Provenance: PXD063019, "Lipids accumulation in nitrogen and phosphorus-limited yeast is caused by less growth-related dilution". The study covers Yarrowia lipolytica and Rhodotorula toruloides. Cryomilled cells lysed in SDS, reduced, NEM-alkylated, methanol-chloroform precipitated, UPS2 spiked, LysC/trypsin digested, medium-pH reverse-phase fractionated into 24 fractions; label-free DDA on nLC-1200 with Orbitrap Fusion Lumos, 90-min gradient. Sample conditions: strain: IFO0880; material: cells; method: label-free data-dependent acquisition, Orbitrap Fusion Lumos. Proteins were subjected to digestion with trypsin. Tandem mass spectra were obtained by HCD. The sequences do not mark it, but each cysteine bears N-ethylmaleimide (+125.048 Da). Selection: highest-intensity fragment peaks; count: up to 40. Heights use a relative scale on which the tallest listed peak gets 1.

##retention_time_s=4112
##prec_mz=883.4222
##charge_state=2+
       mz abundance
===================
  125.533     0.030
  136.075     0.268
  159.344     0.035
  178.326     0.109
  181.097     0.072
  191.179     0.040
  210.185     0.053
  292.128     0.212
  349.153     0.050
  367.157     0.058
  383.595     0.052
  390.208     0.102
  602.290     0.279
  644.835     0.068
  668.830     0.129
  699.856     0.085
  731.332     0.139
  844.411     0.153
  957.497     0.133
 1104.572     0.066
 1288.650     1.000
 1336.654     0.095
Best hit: ADYQPSFLLEPDTNR [99%]
Modified residues: none; Molecular formula: C78H116N20O27; Calculated mass: 1764.8319 Da; Cleavages seen: 7 of 14; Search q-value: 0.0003
Assignments: 136.08: imm Y | 292.13: int. YQ | 390.21: y3 | 602.29: y5 | 644.84: y11^2+ | 699.86: y12-H2O^2+ | 731.33: y6 | 844.41: y7 | 957.50: y8 | 1104.57: y9 | 1288.65: y11